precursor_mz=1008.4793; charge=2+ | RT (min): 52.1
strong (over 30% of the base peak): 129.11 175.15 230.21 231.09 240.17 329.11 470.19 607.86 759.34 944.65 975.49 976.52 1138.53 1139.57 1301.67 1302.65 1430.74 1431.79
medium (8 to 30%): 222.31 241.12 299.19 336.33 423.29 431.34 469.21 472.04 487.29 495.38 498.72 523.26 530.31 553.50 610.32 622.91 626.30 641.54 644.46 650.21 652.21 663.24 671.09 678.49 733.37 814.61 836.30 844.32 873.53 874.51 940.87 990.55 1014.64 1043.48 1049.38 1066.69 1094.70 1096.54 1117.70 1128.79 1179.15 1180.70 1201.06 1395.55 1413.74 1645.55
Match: EKNDVEYYSETQELLR
Confidence in the match: 99%
PTMs: none
Chemical formula: C87H134N22O33
Calculated monoisotopic mass: 2014.9484 Da
Protein match: Ubiquitin carboxyl-terminal hydrolase CYLD (CYLD, Q9NQC7)
Protein positions: 626-641
Species: Homo sapiens
Neutral mass: 2014.944 Da
Marked peaks: 175.15 = y1, 530.31 = y4, 759.34 = y6, 975.49 = y8, 1138.53 = y9, 1301.67 = y10, 1430.74 = y11, 487.29 = b4, 1413.74 = y11-17, 240.17 = b2-18, 469.21 = b4-18, 470.19 = b4-17, 230.21 = a2, 976.52 = y8 isotope, 1139.57 = y9 isotope, 1302.65 = y10 isotope, 1431.79 = y11 isotope

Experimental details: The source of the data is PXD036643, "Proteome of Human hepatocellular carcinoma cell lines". The sample originates from Homo sapiens. Sample details: run type: fraction series; strain: HCCLM3; material: cultured cells; health: hepatocellular carcinoma; medium: DMEM with 10% fetal bovine serum; extract: whole-cell lysate tryptic peptides, high-pH reversed-phase fractionated; fraction: 2. Digestion enzyme: trypsin. The peptide ions were fragmented by HCD; the mass spectrometer was Q Exactive HF. Fragment tolerance: 0.5 m/z.